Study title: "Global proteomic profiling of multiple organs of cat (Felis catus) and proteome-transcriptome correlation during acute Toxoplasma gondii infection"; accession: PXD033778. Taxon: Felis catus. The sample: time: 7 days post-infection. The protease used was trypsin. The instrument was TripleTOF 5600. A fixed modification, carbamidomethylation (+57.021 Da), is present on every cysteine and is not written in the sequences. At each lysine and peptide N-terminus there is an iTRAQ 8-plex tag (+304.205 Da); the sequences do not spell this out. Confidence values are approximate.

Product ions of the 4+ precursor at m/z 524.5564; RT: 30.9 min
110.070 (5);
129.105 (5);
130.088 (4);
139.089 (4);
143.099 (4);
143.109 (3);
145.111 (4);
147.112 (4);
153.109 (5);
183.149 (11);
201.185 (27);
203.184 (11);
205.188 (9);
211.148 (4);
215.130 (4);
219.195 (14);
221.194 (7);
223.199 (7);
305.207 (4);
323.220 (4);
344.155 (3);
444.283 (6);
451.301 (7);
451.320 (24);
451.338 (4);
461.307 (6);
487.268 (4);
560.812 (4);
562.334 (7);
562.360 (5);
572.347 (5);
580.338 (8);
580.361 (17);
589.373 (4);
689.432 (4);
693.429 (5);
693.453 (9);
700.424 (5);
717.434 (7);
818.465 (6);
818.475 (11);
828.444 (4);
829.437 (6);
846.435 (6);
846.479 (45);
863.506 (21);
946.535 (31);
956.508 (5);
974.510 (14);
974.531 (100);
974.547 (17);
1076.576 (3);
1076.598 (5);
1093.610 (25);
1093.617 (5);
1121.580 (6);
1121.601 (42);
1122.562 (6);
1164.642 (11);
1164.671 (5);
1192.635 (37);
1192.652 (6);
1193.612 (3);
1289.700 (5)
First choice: RQQEQFAPILEK, 0.99
Molecular formula: C80[13C]14H155N25[15N]2O26
Precursor error: -3.9 ppm
Cleavages seen: 11 of 11
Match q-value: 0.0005
Taxon: Felis catus
Measured neutral mass: 2094.196 Da
Peak labels: 451.320 y1, 461.307 b1, 562.360 y2-H2O, 572.347 b2-NH3, 580.361 y2, 589.373 b2, 689.432 a3, 693.453 y3, 717.434 b3, 818.475 a4, 829.437 b4-NH3, 846.479 b4, 946.535 a5, 956.508 b5-H2O, 974.531 b5, 1093.610 a6, 1121.601 b6, 1164.642 a7, 1192.635 b7, 1289.700 b8